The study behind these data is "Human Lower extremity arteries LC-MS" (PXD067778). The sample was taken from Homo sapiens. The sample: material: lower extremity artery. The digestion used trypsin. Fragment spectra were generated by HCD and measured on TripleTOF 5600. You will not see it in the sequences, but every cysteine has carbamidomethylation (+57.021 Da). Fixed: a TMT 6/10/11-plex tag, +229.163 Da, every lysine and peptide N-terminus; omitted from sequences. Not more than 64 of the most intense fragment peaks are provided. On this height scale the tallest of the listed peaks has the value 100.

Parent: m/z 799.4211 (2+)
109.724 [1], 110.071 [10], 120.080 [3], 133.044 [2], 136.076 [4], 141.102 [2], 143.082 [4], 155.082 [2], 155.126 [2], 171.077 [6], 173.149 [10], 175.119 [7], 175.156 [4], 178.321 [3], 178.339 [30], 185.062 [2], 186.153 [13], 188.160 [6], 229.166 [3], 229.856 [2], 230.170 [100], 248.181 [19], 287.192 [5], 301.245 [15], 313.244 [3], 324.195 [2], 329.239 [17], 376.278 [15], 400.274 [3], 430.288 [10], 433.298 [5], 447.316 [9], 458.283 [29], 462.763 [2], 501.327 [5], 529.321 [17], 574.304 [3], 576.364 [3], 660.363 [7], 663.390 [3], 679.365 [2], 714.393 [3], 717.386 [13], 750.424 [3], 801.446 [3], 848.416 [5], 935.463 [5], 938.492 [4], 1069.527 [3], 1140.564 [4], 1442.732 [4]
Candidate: VEAMGMSSEAK - very strong
Mods: only the fixed ones; Molecular formula: C61[13C]8H118N14[15N]2O22S2; Share of listed intensity explained: 60%; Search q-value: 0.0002; From protein: Titin (TTN, Q8WZ42); Species: Homo sapiens; Measured neutral mass: 1596.828 Da; Order not shown by the fragments: none
Fragment assignments: 230.170 = cleaved tag, 301.245 = a1, 329.239 = b1, 376.278 = y1, 430.288 = a2, 447.316 = y2, 458.283 = b2, 501.327 = a3, 529.321 = b3, 576.364 = y3, 660.363 = b4, 663.390 = y4, 717.386 = b5, 750.424 = y5, 935.463 = b7, 938.492 = y7, 1069.527 = y8, 1140.564 = y9